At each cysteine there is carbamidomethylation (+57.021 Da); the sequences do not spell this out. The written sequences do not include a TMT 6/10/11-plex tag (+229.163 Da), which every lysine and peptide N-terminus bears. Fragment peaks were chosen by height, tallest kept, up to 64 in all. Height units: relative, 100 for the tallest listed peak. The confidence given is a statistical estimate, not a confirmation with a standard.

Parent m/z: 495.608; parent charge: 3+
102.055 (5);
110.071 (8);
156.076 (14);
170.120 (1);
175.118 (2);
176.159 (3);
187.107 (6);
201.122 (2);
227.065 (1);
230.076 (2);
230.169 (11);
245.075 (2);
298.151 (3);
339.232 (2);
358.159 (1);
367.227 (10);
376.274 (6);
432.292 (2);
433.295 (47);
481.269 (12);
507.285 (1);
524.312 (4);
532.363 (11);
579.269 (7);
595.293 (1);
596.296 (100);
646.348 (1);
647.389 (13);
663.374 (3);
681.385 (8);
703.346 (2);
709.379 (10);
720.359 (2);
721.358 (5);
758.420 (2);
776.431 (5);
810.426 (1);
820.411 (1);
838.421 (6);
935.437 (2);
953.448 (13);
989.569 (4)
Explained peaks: 376.27 (y1); 433.30 (y2); 532.36 (y3); 647.39 (y4); 776.43 (y5); 367.23 (b1); 481.27 (b2); 596.30 (b3); 709.38 (b4); 838.42 (b5); 953.45 (b6); 758.42 (y5-18); 579.27 (b3-17); 820.41 (b5-18); 935.44 (b6-18); 339.23 (a1); 681.39 (a4); 810.43 (a5); 227.07 (int(ED-18)); 230.08 (int(ND)); 245.08 (int(ED)); 358.16 (int(DLE)); 102.06 (imm E); 110.07 (imm H); 230.17 (whole tag)
Candidates:
#1 HNDLEDVGK, probability 0.99
Calculated mass: 1483.8037 Da
Matched intensity: 84%
Protein's organism: Nematostella vectensis
Measured neutral mass: 1483.802 Da
Order not shown by the fragments: none

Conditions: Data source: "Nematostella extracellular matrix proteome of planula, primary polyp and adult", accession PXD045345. The sample was prepared from Nematostella vectensis. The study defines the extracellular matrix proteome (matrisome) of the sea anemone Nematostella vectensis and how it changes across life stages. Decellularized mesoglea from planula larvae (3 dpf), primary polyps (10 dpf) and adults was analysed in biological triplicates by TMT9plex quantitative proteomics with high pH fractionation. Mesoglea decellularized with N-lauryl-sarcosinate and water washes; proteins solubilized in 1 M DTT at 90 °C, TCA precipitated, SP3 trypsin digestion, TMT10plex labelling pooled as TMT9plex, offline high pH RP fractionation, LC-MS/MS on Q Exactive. Recorded for this sample: material: decellularized mesoglea (extracellular matrix). For digestion, trypsin was used. The peptides were measured on Q Exactive.